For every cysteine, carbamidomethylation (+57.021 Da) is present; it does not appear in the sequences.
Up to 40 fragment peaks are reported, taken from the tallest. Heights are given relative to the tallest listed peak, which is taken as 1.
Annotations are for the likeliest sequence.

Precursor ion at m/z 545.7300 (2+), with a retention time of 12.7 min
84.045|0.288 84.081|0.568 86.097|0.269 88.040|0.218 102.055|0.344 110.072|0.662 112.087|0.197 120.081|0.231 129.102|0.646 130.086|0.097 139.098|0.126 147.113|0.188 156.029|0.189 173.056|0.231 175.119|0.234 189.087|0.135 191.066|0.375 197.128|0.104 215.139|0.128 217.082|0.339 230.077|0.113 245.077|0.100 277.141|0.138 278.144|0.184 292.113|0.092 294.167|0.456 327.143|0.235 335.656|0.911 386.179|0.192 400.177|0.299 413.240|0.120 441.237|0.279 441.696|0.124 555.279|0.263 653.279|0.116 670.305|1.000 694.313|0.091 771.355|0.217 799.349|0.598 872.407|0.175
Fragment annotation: y2 +DG = 191.066, y3 +T = 292.113, b2 +RH = 294.167, b3 +F = 441.237, b4 +N = 555.279, b4++ = 278.144, b5 +D = 670.305, b5++ = 335.656, b6 +E = 799.349, b6++ = 400.177, y2-H2O = 173.056, b2-NH3 = 277.141, b5-NH3 = 653.279, b5-NH3++ = 327.143, b7-H2O++ = 441.696, a3 = 413.240, a6 = 771.355, internal TD-CO = 189.087, internal TD = 217.082, internal ND = 230.077, internal DE = 245.077, immonium E-H2O = 84.045, immonium D = 88.040, immonium E = 102.055, immonium H = 110.072, immonium R-NH3 = 112.087, immonium F = 120.081
Possible sequences: {"RHFNDETDG": 0.99}
Mods: none
Elemental formula: C44H63N15O18
Monoisotopic mass: 1089.4476 Da
Precursor mass error: -1.9 ppm
Cleavages seen: 6 of 8
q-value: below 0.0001
Precursor neutral mass: 1089.445 Da
Stretches of unproven order: R1-H2, D8-G9

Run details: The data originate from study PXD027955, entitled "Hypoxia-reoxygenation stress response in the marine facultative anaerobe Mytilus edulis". organism=Mytilus edulis. The sample: material: digestive gland mitochondria; extract: phosphoprotein enrichment; treatment: hypoxia-reoxygenation (10 min anoxia, 15 min reoxygenation). The protein sample was treated with trypsin for digestion. The mass spectrometer used for acquisition was Q Exactive.